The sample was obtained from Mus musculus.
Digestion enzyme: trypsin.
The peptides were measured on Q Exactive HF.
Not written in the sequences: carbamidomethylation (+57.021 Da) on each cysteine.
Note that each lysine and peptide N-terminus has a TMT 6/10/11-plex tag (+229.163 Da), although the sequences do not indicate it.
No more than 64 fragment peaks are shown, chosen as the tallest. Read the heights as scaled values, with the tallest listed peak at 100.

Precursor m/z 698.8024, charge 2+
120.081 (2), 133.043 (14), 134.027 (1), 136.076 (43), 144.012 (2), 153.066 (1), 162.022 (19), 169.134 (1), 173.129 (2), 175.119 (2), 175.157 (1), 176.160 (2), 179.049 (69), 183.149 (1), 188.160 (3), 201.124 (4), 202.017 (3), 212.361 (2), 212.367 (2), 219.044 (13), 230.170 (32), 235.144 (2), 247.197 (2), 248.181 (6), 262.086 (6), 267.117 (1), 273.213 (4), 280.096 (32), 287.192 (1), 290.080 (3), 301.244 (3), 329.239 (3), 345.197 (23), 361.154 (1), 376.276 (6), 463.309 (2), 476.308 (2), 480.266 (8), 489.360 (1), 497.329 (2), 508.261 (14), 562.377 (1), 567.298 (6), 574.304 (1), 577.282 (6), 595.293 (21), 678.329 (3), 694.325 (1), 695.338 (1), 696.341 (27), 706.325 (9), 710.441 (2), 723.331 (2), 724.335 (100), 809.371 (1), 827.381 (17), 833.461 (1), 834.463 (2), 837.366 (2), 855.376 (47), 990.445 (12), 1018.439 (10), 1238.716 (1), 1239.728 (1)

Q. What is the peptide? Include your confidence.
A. DYSEMYVTC
Chance of being right: 0.99
Alternatives: n/a

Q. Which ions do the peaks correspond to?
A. 133.043 imm. C(cam), 136.076 imm. Y, 173.129 int. VT-CO, 179.049 y1, 201.124 int. VT, 230.170 intact tag, 262.086 y2-H2O, 280.096 y2, 345.197 b1, 361.154 y3-H2O, 480.266 a2, 508.261 b2, 567.298 a3, 577.282 b3-H2O, 595.293 b3, 696.341 a4, 706.325 b4-H2O, 724.335 b4, 827.381 a5, 837.366 b5-H2O, 855.376 b5, 990.445 a6, 1018.439 b6

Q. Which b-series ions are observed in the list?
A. b1, b2, b3, b4, b5 and b6.

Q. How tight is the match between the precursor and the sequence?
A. A theoretical m/z of 698.8017 puts the error at +0.9 ppm.

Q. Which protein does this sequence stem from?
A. Regucalcin (Rgn, Q64374), residues 254 to 262.

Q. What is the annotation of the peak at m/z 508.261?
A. Assignment for m/z 508.261: b2, i.e. the first 2 residues (DY), charge 1+.